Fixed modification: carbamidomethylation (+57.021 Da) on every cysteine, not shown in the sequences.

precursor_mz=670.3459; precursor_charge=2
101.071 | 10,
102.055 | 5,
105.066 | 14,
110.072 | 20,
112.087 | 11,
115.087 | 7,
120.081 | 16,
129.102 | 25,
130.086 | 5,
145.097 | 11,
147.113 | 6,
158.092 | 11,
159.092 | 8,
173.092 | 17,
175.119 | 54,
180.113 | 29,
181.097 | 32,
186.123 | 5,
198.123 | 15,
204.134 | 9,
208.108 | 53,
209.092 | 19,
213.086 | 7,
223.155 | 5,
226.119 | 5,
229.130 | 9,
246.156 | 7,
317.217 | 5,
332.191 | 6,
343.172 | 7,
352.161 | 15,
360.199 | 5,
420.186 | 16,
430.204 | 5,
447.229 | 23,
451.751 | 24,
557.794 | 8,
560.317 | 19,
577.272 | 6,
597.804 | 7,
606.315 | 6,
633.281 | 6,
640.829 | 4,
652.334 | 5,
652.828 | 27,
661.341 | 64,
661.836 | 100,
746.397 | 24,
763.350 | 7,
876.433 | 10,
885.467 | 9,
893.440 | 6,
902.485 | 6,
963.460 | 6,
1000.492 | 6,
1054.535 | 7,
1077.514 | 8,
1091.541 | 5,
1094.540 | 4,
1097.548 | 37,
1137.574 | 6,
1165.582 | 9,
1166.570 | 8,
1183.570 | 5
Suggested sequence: QPPDRWLSNAR
Estimated confidence: toss-up, 50%
Runners-up: QPPDRWISNAR [toss-up, 50%]
The I/L forms fit the peaks equally well.
Fragment assignments for the leading candidate: a(1)+ (101.071), immonium R-NH3 (112.087), y(1)-NH3+ (158.092), immonium W (159.092), y(1)+ (175.119), a(2)+ (198.123), b(2)-H2O+ (208.108), b(2)-NH3+ (209.092), int. PD (213.086), b(2)+ (226.119), y(2)-NH3+ (229.130), y(2)+ (246.156), y(3)-NH3+ (343.172), y(3)+ (360.199), b(4)-H2O+ (420.186), y(4)-NH3+ (430.204), y(4)+ (447.229), y(7)++ (451.751), y(9)++ (557.794), y(5)+ (560.317), b(5)-NH3+ (577.272), y(10)-NH3++ (597.804), y(10)++ (606.315), precursor-H2O++ (661.341), precursor-NH3++ (661.836), y(6)+ (746.397), b(6)-NH3+ (763.350), b(7)-NH3+ (876.433), y(7)-NH3+ (885.467), y(7)+ (902.485), b(8)-NH3+ (963.460), y(8)-NH3+ (1000.492), b(9)-NH3+ (1077.514), b(9)+ (1094.540), y(9)-NH3+ (1097.548), a(10)+ (1137.574), b(10)+ (1165.582)

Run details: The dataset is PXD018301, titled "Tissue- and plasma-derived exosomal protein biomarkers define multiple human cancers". The study's record names Homo sapiens and Mus musculus. Sample details: strain: Pan02 (pancreatic cancer cell line); material: exosomes from cell culture supernatant; extract: sequential ultracentrifugation, tryptic digest. Cleaved with trypsin. Fragmentation mode: HCD.